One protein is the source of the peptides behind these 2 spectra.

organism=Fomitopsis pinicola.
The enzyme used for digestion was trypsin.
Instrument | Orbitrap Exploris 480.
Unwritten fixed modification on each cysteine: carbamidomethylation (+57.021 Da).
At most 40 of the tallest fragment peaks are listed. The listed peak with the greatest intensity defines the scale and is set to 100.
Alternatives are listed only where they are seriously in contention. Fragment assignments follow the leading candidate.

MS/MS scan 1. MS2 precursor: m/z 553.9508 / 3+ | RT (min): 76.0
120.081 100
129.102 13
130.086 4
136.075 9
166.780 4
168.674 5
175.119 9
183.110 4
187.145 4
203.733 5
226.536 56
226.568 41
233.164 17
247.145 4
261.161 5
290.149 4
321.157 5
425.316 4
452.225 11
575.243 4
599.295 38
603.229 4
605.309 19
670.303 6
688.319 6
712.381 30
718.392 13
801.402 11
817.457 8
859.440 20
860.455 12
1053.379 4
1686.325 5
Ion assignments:
175.119 → y1
452.225 → y3
599.295 → y4
712.381 → y5
859.440 → y6
688.319 → b6
801.402 → b7
321.157 → y2-NH3
670.303 → b6-H2O
233.164 → int LF-CO
261.161 → int LF
120.081 → immonium F
136.075 → immonium Y
Best candidate: IKDDDTLFLFNYR
Estimated confidence: 99%
Alternative assignments: -
Likely co-fragmented peptide: AAFVLPEFGR/2 at m/z 553.80, with b3 290.149, y5 605.309, y6 718.392, y7 817.457

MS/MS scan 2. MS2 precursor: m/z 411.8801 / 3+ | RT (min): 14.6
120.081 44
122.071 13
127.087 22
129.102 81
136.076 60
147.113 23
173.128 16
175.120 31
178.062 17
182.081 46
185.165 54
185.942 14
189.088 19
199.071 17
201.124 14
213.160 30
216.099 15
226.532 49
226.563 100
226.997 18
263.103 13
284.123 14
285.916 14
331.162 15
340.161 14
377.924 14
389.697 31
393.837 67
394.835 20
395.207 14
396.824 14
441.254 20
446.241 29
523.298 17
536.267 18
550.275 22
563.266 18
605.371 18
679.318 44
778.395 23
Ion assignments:
175.120 → y1
550.275 → y4
679.318 → y5
340.161 → y5(2+)
778.395 → y6
389.697 → y6(2+)
446.241 → y7(2+)
331.162 → y5-H2O(2+)
216.099 → a2
Best candidate: NEVIVESCKR
Estimated confidence: 99%
Alternative assignments: -

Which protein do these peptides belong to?
2,3-bisphosphoglycerate-independent phosphoglycerate mutase (FOMPIDRAFT_1024867, S8E343, Fomitopsis schrenkii).

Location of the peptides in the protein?
NEVIVESCKR (98-107), IKDDDTLFLFNYR (249-261).

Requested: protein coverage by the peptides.
23 of its 520 residues (4%).